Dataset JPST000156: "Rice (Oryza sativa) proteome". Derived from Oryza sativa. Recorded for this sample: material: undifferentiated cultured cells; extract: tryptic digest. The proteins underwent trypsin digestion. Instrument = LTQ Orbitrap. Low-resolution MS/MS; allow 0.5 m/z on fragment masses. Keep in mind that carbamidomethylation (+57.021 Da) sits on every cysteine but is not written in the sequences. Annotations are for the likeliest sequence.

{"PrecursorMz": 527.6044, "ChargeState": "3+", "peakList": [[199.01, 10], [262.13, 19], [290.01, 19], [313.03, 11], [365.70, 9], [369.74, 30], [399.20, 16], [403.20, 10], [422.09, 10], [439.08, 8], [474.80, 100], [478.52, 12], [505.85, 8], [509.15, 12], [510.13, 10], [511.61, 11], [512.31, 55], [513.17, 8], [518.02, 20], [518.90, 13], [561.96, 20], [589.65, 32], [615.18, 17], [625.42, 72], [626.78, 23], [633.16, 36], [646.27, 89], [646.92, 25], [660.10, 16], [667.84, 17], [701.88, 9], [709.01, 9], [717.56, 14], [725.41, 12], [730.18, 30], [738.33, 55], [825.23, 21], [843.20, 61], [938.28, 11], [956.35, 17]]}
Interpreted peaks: y2 +DK at 262.13, y3 +H at 399.20, y4 +I at 512.31, y5 +L at 625.42, y6 +I at 738.33, y6(2+) at 369.74, y8(2+) +PL at 474.80, y10(2+) +DD at 589.65, y11(2+) +L at 646.27, b2 +CE at 290.01, b3 +L at 403.20, b4 +D at 518.02, b5 +D at 633.16, b6 +P at 730.18, b6(2+) at 365.70, b7 +L at 843.20, b7(2+) at 422.09, b8 +I at 956.35, b8(2+) at 478.52, b5-18 at 615.18, b12-18(2+) at 709.01, y4 iso1 at 513.17
Best match: CELDDPLILIHDK
Confidence: almost certain, 99%
Mods: only the fixed ones; Backbone bonds with an ion: 10 of 12; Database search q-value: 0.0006; Residues whose order the peaks leave open: C1-E2, D12-K13